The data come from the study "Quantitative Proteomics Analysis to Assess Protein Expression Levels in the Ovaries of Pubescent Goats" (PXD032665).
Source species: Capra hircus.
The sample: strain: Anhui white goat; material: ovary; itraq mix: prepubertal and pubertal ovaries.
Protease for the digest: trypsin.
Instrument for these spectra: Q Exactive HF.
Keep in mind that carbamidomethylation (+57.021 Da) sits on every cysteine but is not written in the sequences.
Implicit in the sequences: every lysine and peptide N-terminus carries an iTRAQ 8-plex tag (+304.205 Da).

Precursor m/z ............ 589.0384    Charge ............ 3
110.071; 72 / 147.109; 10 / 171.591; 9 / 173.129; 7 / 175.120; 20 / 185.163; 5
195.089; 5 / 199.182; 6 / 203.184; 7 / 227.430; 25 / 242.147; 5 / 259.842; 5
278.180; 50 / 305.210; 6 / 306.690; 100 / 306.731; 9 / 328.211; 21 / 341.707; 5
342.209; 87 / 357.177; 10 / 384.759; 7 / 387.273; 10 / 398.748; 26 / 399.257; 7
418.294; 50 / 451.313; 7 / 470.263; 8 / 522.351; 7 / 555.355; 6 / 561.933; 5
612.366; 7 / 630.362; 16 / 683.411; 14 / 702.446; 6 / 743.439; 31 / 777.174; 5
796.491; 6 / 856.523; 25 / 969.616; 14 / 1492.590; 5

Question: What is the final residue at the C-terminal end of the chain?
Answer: R = arginine.

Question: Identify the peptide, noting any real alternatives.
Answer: IHGALLILNELVR
ID confidence: 99%

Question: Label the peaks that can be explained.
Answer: {"110.071": "imm. H", "175.120": "y1+", "195.089": "int(HG)", "242.147": "int(GAL)", "278.180": "b2++", "305.210": "whole tag", "306.690": "b3++", "342.209": "b4++", "357.177": "int(LNE)", "387.273": "y3+", "398.748": "b5++", "418.294": "b1+", "470.263": "int(ILNE)", "555.355": "b2+", "612.366": "b3+", "630.362": "y5+", "683.411": "b4+", "743.439": "y6+", "796.491": "b5+", "856.523": "y7+", "969.616": "y8+"}

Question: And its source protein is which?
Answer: Serine/threonine-protein kinase mTOR (MTOR, A0A452FCH1), residues 261 to 273 (not unique: other genes encoding it, 1).

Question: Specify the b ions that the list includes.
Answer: b1, b2, b3, b4 and b5.

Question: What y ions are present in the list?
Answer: y1, y3, y5, y6, y7 and y8.